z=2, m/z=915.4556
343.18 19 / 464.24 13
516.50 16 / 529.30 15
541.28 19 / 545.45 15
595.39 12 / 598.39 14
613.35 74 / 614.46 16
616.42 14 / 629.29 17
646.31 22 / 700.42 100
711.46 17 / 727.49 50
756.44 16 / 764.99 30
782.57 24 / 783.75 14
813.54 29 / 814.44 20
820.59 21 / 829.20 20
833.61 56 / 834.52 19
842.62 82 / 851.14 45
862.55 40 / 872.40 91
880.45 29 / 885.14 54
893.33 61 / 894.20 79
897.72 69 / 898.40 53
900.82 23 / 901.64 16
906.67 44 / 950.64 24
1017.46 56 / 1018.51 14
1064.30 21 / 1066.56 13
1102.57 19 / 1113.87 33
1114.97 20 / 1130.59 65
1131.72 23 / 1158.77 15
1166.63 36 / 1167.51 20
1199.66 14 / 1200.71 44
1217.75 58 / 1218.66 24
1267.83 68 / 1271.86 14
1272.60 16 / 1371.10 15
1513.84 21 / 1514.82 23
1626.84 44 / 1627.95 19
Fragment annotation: 516.50 = y6, 613.35 = y7, 700.42 = y8, 813.54 = y9, 950.64 = y10, 1166.63 = y12, 1267.83 = y13, 727.49 = y15²⁺, 464.24 = b4, 880.45 = b8, 1017.46 = b9, 1130.59 = b10, 1513.84 = b15, 1626.84 = b16, 842.62 = b17²⁺, 595.39 = y7-H2O, 646.31 = b6-H2O, 1199.66 = b11-H2O, 1102.57 = a10, 906.67 = p-H2O²⁺, 614.46 = y7 13C, 1018.51 = b9 13C, 1131.72 = b10 13C, 1167.51 = y12 13C, 1514.82 = b15 13C, 1627.95 = b16 13C
Likeliest peptide: [+57.0215]-FGDSVTTDHISPAGAIGK
Conf.: 70%
Other possibilities: anything else - 30%
Neutral mass: 1828.897 Da

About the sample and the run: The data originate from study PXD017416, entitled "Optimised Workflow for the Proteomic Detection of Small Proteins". The sample derives from Bacillus subtilis subsp. subtilis str. 168. The sample: strain: 168 trp+; material: cells; extract: Lys-C digest; method: LTQ Orbitrap Elite, CID. Fragmented by CID. Low-resolution MS/MS; allow 0.5 m/z on fragment masses.